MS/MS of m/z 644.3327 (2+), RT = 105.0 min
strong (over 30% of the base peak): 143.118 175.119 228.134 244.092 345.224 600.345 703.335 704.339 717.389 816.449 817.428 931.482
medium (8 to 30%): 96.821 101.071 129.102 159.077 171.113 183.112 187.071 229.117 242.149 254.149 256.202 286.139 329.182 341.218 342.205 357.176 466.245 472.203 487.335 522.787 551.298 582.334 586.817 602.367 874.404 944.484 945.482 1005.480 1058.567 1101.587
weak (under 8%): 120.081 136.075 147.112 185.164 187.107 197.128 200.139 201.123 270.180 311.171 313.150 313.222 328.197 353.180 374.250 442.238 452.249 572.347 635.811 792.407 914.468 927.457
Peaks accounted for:
mz,ion
159.077,a2+
175.119,y1+
187.071,b2+
242.149,int(AGI)
244.092,b3+
286.139,int(GID)
313.222,int(IAK)
329.182,a4+
357.176,b4+
374.250,y3+
466.245,y8++
472.203,b5+
487.335,y4+
522.787,y9++
551.298,y10++
586.817,y11++
602.367,y5+
635.811,precursor-NH3++
717.389,y6+
816.449,y7+
931.482,y8+
1101.587,y10+
Shortlist:
#1 DAGIDVDDIAKR	99%
Chemical formula: C53H90N16O21 | Calculated mass: 1286.6466 Da | Precursor error: +3.3 ppm | Share of listed intensity explained: 40% | Cleavages seen: 10 of 11 | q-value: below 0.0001 | Neutral mass: 1286.651 Da

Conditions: Sample details: organism: Synechococcus; treatment: cyanophage infection. Digestion was done with trypsin. Measured on Q Exactive (HCD).